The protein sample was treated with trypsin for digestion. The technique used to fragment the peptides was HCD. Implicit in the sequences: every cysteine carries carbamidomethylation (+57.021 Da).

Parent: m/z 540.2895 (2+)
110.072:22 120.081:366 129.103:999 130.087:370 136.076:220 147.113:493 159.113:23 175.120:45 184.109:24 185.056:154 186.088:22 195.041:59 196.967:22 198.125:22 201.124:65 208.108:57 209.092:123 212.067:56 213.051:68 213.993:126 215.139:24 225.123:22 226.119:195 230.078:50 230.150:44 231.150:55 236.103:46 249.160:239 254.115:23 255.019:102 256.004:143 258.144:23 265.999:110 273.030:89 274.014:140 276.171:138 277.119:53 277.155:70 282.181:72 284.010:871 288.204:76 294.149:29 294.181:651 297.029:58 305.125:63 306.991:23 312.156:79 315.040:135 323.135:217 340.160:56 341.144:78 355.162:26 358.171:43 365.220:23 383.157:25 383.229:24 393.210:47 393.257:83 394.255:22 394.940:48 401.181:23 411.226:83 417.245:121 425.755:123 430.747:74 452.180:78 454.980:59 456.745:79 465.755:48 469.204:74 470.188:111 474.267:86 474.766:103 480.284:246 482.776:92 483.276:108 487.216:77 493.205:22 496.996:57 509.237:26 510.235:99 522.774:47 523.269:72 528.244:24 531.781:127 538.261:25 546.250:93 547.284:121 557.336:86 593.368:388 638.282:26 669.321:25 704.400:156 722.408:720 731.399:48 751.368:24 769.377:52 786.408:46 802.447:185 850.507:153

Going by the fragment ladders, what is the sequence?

A precursor at m/z 540.2895 with charge 2+ means a neutral mass of 1078.564 Da.

y ions: C-terminus first, starting mass water plus a proton (19.018):
y1 147.113: +128.095 = K
y2 294.181: +147.068 = F
y3 393.257: +99.076 = V
y4 480.284: +87.027 = S
y5 593.368: +113.084 = L/I
y6 722.408: +129.040 = E
y7 850.507: +128.099 = K
Gap between the last y ion and the whole peptide (MH+): 229.06 = maybe D + N; order not shown

b ladder as read from the N-terminus, with a proton (1.007) as the base:
b2 230.078: +229.071 = maybe D + N; order not shown
b3 358.171: +128.093 = K
b4 487.216: +129.045 = E
b? 786.408: +299.192 = an unassigned stretch
From the final b ion to the full peptide (MH+, water subtracted): 275.15 = maybe F + K; order not shown

Putting the steps together: [gap 229.071]KELSVFK. This is not a full sequence. Each L may be isoleucine.

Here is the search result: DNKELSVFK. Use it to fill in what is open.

DN accounts for the 229.071 gap (calc. 229.070).
The whole peptide comes to 1078.566 Da, against 1078.564 measured.

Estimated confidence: near certain, 99%
Peak annotations:
147.113 y1
294.181 y2
393.257 y3
480.284 y4
593.368 y5
722.408 y6
850.507 y7
425.755 y7^2+
482.776 y8^2+
230.078 b2
358.171 b3
487.216 b4
786.408 b7
129.103 y1-H2O
130.087 y1-NH3
276.171 y2-H2O
277.155 y2-NH3
704.400 y6-H2O
417.245 y7-NH3^2+
474.267 y8-NH3^2+
212.067 b2-H2O
213.051 b2-NH3
340.160 b3-H2O
341.144 b3-NH3
469.204 b4-H2O
470.188 b4-NH3
669.321 b6-H2O
769.377 b7-NH3
531.781 precursor-NH3^2+
201.124 int LS
230.150 int KE-CO
258.144 int KE
120.081 immonium F
474.766 y8-NH3^2+ M+1
483.276 y8^2+ M+1